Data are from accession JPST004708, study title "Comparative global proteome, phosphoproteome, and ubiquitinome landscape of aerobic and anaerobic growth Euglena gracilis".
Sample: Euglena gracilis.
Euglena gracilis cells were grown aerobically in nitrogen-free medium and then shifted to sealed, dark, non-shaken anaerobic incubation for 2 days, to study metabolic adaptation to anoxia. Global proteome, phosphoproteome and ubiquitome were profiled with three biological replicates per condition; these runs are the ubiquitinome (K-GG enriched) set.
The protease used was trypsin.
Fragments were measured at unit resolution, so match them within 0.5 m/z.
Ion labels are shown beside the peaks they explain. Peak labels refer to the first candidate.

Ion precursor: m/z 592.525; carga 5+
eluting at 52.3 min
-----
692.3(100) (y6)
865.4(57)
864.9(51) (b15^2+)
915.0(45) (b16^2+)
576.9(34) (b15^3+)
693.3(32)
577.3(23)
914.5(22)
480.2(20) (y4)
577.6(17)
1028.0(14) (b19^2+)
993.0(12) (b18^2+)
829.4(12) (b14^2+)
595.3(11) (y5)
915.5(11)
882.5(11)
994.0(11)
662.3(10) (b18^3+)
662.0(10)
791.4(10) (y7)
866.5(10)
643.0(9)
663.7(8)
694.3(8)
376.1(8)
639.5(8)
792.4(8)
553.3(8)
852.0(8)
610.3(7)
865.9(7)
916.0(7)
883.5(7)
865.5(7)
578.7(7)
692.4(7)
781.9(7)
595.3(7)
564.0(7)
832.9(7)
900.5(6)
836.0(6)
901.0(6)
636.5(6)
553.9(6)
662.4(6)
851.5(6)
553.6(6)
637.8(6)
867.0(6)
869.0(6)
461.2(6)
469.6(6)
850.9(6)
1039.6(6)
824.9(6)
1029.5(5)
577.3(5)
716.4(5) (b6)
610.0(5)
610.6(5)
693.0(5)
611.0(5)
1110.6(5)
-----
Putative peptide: M(ox)RIAEVYHGRLAMLAVVGALVPDYLGK (favoured, 70%); MRIAEVYHGRLAM(ox)LAVVGALVPDYLGK (outside chance, 30%)
Localization is not certain.
Measured neutral mass: 2957.589 Da